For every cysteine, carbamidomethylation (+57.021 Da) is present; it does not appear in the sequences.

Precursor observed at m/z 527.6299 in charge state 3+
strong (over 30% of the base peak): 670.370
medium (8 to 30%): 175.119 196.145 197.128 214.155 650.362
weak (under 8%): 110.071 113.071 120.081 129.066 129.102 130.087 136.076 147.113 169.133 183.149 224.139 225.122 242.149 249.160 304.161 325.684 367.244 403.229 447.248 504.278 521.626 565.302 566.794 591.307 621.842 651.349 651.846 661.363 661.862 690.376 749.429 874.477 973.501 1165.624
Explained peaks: 175.119: y1 +R | 304.161: y2 +E | 403.229: y3 +V | 504.278: y4 +T | 591.307: y5 +S | 690.376: y6 +V | 973.501: y9 +PAD | 565.302: y10(2+) +R | 621.842: y11(2+) +L | 670.370: y12(2+) +P | 447.248: y12(3+) | 242.149: b2 +QI | 661.363: y12-18(2+) | 661.862: y12-17(2+) | 224.139: b2-18 | 225.122: b2-17 | 874.477: b8-17 | 214.155: a2 | 521.626: precursor-18(3+) | 367.244: internal-PLR | 650.362: internal-PLRPAD
Plausible peptides:
1. QIPLRPADVSTVER 99%
Explained intensity: 68% | Protein match: AAA family Cell division control ATPase (Partial match) (FRAAL5516, Q0REG1) | Position in protein: 141-154 | Neutral mass: 1579.868 Da | Residues whose order the peaks leave open: Q1-I2, P6-D8

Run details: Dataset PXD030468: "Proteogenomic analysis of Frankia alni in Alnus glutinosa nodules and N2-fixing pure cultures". Source organism: Frankia alni. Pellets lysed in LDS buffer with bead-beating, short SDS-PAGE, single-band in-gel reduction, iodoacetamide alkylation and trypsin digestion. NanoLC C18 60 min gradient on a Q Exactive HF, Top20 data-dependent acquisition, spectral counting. The sample: strain: ACN14a. Protein digestion was performed with trypsin. Analysis was carried out on Q Exactive HF.